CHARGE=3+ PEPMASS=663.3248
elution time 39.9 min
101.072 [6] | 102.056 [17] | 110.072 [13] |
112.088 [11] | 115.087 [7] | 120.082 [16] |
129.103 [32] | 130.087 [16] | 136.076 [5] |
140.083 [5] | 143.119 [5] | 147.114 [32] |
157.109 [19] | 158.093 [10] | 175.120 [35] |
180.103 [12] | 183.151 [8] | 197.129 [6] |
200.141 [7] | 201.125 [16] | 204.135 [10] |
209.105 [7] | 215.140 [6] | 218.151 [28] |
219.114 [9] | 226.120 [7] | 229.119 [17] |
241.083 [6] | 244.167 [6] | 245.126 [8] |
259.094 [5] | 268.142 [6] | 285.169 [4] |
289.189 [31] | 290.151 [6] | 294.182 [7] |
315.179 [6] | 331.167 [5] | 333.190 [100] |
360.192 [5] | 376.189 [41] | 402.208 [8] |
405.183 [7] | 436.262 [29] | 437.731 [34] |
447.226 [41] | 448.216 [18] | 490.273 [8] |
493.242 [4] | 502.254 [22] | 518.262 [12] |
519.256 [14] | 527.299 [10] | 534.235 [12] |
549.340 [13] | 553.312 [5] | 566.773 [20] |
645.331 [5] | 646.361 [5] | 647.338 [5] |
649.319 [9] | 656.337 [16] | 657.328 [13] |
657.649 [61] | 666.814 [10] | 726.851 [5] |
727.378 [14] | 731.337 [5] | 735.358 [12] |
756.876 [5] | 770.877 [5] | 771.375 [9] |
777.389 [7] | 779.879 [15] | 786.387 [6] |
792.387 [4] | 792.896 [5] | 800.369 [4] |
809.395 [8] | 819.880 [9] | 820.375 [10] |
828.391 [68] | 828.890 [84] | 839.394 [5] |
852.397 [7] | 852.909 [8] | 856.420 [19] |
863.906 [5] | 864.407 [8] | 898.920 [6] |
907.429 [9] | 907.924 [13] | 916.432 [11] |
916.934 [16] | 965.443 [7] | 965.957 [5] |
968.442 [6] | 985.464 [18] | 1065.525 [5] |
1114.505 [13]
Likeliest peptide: RQLEEAEEEAQRAN[Deamidated]ASR (99%)
Modified residues: deamidation on N14 | Chemical formula: C78H130N28O33 | Share of listed intensity explained: 58% | Bond coverage: 14 of 16 | Taxon: Homo sapiens | Observed mass: 1986.953 Da | Order not fixed by the main ion series: L3-E4, Q11-R12
Ion assignments: imm(Q) 101.07; imm(E) 102.06; imm(R-NH3) 112.09; y1-H2O 157.11; y1-NH3 158.09; y1 175.12; internal EE-H2O 241.08; y2-NH3 245.13; internal EE 259.09; b2-NH3 268.14; b2 285.17; y3-H2O 315.18; y3 333.19; y7^2 402.21; y8^2 437.73; y4 448.22; b8^2 493.24; y9^2 502.25; y5 519.26; b4 527.30; y10^2 566.77; b5 656.34; prec-H2O^3 657.33; prec-NH3^3 657.65; y12^2 666.81; b12-NH3^2 726.85; b6 727.38; y13^2 731.34; b12^2 735.36; b13^2 770.88; b13^2+i 771.38; y7-NH3 786.39; b14-NH3^2 819.88; b14-NH3^2+i 820.38; b14^2 828.39; b14^2+i 828.89; b7-NH3 839.39; y15^2 852.40; b7 856.42; b15^2 863.91; b15^2+i 864.41; b16-NH3^2 898.92; b16^2 907.43; y16-NH3^2 907.92; y16^2 916.43; y16^2+i 916.93; b8-NH3 968.44; b8 985.46; b9 1114.51

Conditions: Species of origin: Homo sapiens. Recorded for this sample: method: Q Exactive, LC-MS/MS. The proteins had been digested by trypsin. Fragmented using HCD.